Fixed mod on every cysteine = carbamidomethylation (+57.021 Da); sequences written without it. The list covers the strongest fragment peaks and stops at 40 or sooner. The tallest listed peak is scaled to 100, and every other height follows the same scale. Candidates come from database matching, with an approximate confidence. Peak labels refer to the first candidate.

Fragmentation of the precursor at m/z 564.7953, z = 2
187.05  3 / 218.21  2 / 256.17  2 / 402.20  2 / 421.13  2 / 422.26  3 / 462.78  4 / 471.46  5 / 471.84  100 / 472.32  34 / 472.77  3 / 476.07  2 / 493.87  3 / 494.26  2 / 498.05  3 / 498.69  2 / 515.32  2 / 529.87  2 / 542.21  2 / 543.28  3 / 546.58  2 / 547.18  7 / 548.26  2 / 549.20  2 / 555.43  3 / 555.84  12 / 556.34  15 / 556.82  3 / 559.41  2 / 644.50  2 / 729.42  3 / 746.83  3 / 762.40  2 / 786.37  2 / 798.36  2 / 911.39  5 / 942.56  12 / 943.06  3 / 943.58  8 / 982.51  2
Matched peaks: y9++ (471.84); y9 (942.56); precursor-H2O++ (555.84); b9 (911.39); y9-H2O++ (462.78); b2 (187.05); y2 (218.21); y5 (515.32); a3 (256.17); b8 (798.36); b10 (982.51)
Assignment: GEPNSELAIAK
Reliability: almost certain, 99%
Not ruled out: -
PTMs: none
Molecular formula: C48H81N13O18
Calculated mass: 1127.5823 Da
Precursor error: -5.5 ppm
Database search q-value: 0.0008
Precursor neutral mass: 1127.576 Da
Order taken from the database: G1-E2, P3-E6, L7-A8

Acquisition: The sample was prepared from Prymnesium parvum. Sample conditions: strain: 12B1; material: lyophilized cell pellet; extract: tryptic peptides (urea/SDS lysate). Digest: trypsin. MS2 spectra: CID, acquired on Orbitrap Fusion. MS2 resolution: low (0.5 m/z tolerance).